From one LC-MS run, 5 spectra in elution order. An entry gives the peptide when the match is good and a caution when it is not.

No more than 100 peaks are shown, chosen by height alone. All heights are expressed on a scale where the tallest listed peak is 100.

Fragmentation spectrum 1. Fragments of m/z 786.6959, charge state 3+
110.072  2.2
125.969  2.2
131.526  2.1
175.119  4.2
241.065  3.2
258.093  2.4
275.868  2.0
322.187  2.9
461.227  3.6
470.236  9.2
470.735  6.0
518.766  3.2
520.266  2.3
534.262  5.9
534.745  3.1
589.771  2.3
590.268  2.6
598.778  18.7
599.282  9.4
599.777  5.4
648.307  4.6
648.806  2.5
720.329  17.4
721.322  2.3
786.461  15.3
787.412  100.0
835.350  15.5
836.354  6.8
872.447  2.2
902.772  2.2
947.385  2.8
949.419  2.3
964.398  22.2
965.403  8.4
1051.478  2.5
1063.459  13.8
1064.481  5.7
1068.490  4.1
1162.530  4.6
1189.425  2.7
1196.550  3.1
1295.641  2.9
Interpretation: C[Carbamidomethyl]PHTRDSTIQVVEN[Deamidated]GESSQGR
ID confidence: 0.90
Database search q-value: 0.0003 | Taxon: Homo sapiens
Fragment assignments: 964.398 = y9, 598.778 = b10²⁺, 720.329 = y7, 835.350 = y8, 1063.459 = y10, 599.282 = b10²⁺ 13C, 965.403 = y9 13C, 836.354 = y8 13C, 534.262 = y5, 1162.530 = y11, 648.307 = b11²⁺, 175.119 = y1, 1068.490 = b9, 1196.550 = b10, 534.745 = b9²⁺, 1295.641 = b11, 947.385 = y9-NH3, 590.268 = b10-NH3²⁺, 648.806 = b11²⁺ 13C, 1051.478 = b9-NH3, 258.093 = b2, 589.771 = b10-H2O²⁺, 110.072 = imm(H)

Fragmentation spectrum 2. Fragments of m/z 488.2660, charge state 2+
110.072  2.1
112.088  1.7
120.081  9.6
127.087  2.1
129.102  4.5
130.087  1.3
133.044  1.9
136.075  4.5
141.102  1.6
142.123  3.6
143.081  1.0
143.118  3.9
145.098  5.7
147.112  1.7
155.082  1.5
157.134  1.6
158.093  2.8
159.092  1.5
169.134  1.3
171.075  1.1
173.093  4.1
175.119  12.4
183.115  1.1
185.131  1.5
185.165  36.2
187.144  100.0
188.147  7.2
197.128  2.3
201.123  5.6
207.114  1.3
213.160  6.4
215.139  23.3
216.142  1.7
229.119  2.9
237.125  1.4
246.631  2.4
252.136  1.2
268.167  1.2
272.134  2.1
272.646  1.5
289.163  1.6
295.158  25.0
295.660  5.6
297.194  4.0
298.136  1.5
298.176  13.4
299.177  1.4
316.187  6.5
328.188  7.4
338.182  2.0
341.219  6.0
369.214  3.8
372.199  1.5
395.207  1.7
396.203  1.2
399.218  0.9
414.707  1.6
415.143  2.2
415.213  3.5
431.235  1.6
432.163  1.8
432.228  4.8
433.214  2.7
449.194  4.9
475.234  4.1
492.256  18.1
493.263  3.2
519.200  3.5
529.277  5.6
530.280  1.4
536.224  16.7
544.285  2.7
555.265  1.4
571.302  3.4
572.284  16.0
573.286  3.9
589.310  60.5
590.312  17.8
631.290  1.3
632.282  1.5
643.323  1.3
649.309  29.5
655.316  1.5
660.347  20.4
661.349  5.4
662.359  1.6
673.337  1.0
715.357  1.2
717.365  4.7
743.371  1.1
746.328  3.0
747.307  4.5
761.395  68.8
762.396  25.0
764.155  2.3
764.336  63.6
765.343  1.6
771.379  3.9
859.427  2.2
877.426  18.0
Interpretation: TLTAPPGYR
ID confidence: 0.99
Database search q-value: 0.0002 | Taxon: Homo sapiens
Fragment assignments: 187.144 = a2, 761.395 = y7, 589.310 = y5, 295.158 = y5²⁺, 762.396 = y7 13C, 215.139 = b2, 660.347 = y6, 492.256 = y4, 590.312 = y5 13C, 572.284 = y5-NH3, 298.176 = b3-H2O, 175.119 = y1, 188.147 = a2 13C, 316.187 = b3, 145.098 = int(TA-CO), 295.660 = y5²⁺ 13C, 661.349 = y6 13C, 136.075 = imm(Y), 173.093 = int(TA), 475.234 = y4-NH3, 573.286 = y5-NH3 13C, 369.214 = b4-H2O, 493.263 = y4 13C, 158.093 = y1-NH3, 246.631 = y4²⁺, 197.128 = b2-H2O, 127.087 = int(PG-CO), 338.182 = y2, 112.088 = imm(R-NH3), 395.207 = y3, 216.142 = b2 13C, 662.359 = y6 13C2, 155.082 = int(PG), 372.199 = y7-H2O²⁺, 299.177 = b3-H2O 13C, 643.323 = y6-NH3, 252.136 = int(PPG)

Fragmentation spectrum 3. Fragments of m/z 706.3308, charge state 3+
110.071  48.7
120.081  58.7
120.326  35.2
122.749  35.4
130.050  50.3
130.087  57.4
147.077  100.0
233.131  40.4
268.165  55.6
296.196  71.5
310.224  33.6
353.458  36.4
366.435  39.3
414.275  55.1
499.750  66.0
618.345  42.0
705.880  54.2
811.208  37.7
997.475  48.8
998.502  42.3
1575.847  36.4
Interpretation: none found

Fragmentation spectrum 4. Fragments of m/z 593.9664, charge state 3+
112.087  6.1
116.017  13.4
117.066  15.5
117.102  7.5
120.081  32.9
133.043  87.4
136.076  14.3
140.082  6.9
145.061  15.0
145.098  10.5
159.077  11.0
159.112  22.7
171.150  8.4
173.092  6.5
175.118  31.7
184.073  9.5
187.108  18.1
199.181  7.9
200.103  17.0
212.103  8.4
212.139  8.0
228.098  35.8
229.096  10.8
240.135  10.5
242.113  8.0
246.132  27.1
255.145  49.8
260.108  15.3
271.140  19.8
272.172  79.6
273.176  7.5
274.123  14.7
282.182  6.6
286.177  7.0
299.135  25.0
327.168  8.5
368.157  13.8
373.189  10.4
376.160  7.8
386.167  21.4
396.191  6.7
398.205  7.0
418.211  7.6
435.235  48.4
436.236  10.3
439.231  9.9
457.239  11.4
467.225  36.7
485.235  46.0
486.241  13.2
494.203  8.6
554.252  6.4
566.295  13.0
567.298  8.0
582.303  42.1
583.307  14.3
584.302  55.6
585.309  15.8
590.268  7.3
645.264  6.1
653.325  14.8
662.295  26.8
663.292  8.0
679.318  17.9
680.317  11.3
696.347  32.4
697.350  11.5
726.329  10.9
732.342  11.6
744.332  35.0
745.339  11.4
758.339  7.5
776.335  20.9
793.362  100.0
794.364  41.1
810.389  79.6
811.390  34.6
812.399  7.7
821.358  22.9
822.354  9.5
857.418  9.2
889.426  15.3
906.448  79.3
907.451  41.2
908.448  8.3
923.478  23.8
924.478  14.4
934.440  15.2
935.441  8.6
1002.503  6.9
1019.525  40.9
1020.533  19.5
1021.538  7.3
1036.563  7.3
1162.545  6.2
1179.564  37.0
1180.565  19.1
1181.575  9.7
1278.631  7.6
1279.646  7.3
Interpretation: SGTAS[Dehydrated]VVC[Carbamidomethyl]LLNNFYPR
ID confidence: 0.60
Other possibilities: SGT[Dehydrated]ASVVC[Carbamidomethyl]LLNNFYPR (0.25)
Positional isomers that this scan does not fully resolve.
Fragment assignments, assuming the first: 793.362 = y6-NH3, 133.043 = imm(C(cam)), 272.172 = y2, 810.389 = y6, 906.448 = y7-NH3, 584.302 = b7, 255.145 = y2-NH3, 435.235 = y3, 485.235 = b6, 582.303 = y4, 907.451 = y7-NH3 13C, 794.364 = y6-NH3 13C, 1019.525 = y8-NH3, 1179.564 = y9-NH3, 467.225 = b6-H2O, 228.098 = b3-H2O, 744.332 = b8, 811.390 = y6 13C, 120.081 = imm(F), 696.347 = y5, 175.118 = y1, 299.135 = b4-H2O, 923.478 = y7, 386.167 = b5, 1020.533 = y8-NH3 13C, 1180.565 = y9-NH3 13C, 679.318 = y5-NH3, 585.309 = b7 13C, 117.066 = a2, 260.108 = int(VC[Carbamidomethyl]), 145.061 = b2, 274.123 = int(C[Carbamidomethyl]L), 924.478 = y7 13C, 136.076 = imm(Y), 583.307 = y4 13C, 368.157 = b5-H2O, 486.241 = b6 13C, 566.295 = b7-H2O, 697.350 = y5 13C, 457.239 = a6, 745.339 = b8 13C, 680.317 = y5-NH3 13C, 159.077 = int(GT), 726.329 = b8-H2O, 240.135 = int(AS[Dehydrated]V), 145.098 = int(TA-CO), 373.189 = int(VC[Carbamidomethyl]L), 436.236 = y3 13C, 1181.575 = y9-NH3 13C2, 857.418 = b9, 908.448 = y7-NH3 13C2, 242.113 = int(TAS[Dehydrated]), 567.298 = b7-H2O 13C, 376.160 = int(NNF), 812.399 = y6 13C2, 1278.631 = y10-NH3, 418.211 = y3-NH3, 273.176 = y2 13C, 1036.563 = y8, 1021.538 = y8-NH3 13C2, 1279.646 = y10-NH3 13C, 173.092 = int(TA), 112.087 = imm(R-NH3)

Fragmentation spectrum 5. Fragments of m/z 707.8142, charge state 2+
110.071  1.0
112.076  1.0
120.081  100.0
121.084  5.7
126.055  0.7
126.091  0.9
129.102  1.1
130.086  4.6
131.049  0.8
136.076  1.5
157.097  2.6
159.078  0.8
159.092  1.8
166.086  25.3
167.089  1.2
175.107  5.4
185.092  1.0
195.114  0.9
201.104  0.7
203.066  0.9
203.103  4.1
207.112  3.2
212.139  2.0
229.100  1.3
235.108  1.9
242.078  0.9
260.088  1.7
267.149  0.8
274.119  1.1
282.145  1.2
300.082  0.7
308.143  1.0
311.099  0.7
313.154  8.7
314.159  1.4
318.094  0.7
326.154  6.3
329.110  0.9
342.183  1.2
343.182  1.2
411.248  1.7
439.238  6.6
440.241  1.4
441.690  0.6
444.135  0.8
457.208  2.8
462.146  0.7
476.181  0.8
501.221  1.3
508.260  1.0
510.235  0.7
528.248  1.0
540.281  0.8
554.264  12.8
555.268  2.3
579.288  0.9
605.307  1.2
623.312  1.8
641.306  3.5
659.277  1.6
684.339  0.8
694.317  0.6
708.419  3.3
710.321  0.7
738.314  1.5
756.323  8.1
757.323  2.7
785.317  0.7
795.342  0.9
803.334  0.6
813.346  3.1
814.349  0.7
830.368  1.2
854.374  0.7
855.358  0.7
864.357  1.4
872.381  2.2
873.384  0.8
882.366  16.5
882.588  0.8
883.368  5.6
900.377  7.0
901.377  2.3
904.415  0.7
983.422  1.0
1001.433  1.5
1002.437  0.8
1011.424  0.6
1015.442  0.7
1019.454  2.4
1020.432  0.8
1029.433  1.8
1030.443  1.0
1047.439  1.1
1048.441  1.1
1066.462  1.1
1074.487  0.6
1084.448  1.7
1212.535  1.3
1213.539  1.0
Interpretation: TTPPMLDSDGSFF
ID confidence: 0.80
Fragment assignments: 120.081 = imm(F), 166.086 = y1, 554.264 = int(PPMLD), 313.154 = y2, 439.238 = int(PPML), 326.154 = int(PPM), 121.084 = imm(F) 13C, 175.107 = a2, 203.103 = b2, 207.112 = int(SF-CO), 457.208 = y4, 555.268 = int(PPMLD) 13C, 235.108 = int(SF), 260.088 = int(SDG), 440.241 = int(PPML) 13C, 314.159 = y2 13C, 1212.535 = y11, 229.100 = int(PM), 167.089 = y1 13C, 342.183 = int(PML), 282.145 = b3-H2O, 185.092 = b2-H2O, 1213.539 = y11 13C, 528.248 = b5, 242.078 = int(SDG-H2O), 195.114 = int(PP), 203.066 = int(DS), 510.235 = b5-H2O, 300.082 = int(DSD-H2O), 201.104 = int(PM-CO), 1015.442 = b10, 318.094 = int(DSD)

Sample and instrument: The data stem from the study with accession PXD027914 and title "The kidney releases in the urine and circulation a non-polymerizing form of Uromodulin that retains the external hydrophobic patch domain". The biological material was derived from Homo sapiens. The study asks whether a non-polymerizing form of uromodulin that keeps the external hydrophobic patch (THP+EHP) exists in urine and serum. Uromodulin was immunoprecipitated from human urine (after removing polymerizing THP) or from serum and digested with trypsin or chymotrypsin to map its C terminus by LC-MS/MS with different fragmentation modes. Experimental condition: material: urine; method: Orbitrap Exploris 480, FAIMS 3 compensation voltages, 180 min gradient. The peptides come from proteins digested with trypsin. Fragmentation was carried out by HCD.